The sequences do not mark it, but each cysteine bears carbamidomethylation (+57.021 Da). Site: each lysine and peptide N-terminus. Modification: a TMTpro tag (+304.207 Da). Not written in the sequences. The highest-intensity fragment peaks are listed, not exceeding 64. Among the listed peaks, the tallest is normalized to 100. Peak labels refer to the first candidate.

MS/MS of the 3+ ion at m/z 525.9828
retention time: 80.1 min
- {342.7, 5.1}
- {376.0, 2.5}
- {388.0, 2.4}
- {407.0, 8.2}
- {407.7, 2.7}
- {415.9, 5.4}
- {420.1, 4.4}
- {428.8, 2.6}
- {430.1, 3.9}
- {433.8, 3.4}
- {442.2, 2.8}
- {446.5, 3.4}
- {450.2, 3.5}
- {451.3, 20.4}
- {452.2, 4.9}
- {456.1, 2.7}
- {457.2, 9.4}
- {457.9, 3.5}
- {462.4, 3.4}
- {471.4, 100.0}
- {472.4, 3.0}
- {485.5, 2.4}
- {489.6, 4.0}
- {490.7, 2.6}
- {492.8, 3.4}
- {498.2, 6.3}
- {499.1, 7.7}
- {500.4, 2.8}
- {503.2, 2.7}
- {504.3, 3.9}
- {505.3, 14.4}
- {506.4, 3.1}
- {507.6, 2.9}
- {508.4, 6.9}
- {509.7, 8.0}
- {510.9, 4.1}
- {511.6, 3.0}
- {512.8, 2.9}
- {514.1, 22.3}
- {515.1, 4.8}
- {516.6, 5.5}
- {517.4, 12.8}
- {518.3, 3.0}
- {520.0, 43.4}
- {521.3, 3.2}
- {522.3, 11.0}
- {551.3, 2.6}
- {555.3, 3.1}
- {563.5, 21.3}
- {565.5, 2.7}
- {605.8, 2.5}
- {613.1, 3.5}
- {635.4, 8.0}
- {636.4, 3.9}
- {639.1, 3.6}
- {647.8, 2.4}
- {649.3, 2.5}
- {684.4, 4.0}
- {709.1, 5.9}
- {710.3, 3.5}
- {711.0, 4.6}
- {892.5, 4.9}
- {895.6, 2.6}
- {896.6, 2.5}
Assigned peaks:
  451.3 y1
  522.3 y2
  635.4 y3
  892.5 y5
  442.2 b1
  555.3 b2
  684.4 b3
  407.0 b4++
  471.4 b5++
  563.5 b7++
  505.3 y2-NH3
  520.0 precursor-H2O+++
  452.2 y1 isotope
  506.4 y2-NH3 isotope
  636.4 y3 isotope
Proposed sequence: HLEEQIAK
Match probability: 0.99
Mods: only the fixed ones
Calculated mass: 1574.9277 Da
Precursor error: -0.7 ppm
Stretches of unproven order: none

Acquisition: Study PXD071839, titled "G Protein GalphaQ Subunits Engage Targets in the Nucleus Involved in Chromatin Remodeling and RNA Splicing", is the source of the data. The analysed material came from Homo sapiens. The sample: strain: HEK293A; material: cells; extract: streptavidin pulldown of biotinylated proteins; multiplexed conditions: Galphaq(Q209L)-TurboID, Galphaq(wild type)-TurboID, TurboID-CaaX control. The protease used was trypsin. Run on Orbitrap Fusion, fragmented with CID. MS2 resolution: low (0.5 m/z tolerance).